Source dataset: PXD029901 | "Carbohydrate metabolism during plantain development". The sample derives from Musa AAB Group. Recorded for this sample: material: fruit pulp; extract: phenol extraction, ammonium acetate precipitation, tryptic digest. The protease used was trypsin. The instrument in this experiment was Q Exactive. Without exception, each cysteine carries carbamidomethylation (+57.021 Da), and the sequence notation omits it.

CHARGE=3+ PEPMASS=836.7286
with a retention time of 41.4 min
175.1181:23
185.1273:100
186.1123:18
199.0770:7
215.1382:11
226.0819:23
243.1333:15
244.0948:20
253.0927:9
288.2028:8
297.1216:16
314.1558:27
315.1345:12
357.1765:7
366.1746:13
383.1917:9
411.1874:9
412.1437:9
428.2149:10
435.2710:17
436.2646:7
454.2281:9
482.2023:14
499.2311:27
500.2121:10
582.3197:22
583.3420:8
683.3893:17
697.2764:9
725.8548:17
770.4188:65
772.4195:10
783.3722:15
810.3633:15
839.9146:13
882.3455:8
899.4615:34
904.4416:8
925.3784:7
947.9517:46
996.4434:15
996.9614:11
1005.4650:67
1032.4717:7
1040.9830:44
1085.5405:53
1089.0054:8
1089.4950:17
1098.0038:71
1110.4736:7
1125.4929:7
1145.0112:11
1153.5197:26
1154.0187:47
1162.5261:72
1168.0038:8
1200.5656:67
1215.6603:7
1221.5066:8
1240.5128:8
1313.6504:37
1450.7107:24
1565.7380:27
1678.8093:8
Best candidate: ALENADSEIDHLDWESTFFLR (confidence 0.99)
Calculated mass: 2507.1605 Da
Share of listed intensity explained: 76%
Backbone bonds with an ion: 18 of 20
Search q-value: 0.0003
Observed mass: 2507.164 Da
Matched peaks: 175.1181 y1, 185.1273 b2, 215.1382 internal-LE-CO, 226.0819 internal-EN-H2O, 243.1333 internal-LE, 244.0948 internal-EN, 253.0927 internal-DH, 288.2028 y2, 357.1765 internal-LEN, 366.1746 internal-IDH, 411.1874 b4-NH3, 428.2149 b4, 435.2710 y3, 683.3893 y5, 725.8548 y11++, 770.4188 y6, 783.3722 y12++, 839.9146 y13++, 899.4615 y7, 904.4416 y14++, 947.9517 y15++, 1005.4650 y16++, 1032.4717 y17-NH3++, 1040.9830 y17++, 1085.5405 y8, 1089.0054 y18-H2O++, 1089.4950 y18-NH3++, 1098.0038 y18++, 1153.5197 y19-H2O++, 1154.0187 y19-NH3++, 1162.5261 y19++, 1200.5656 y9, 1313.6504 y10, 1450.7107 y11, 1565.7380 y12, 1678.8093 y13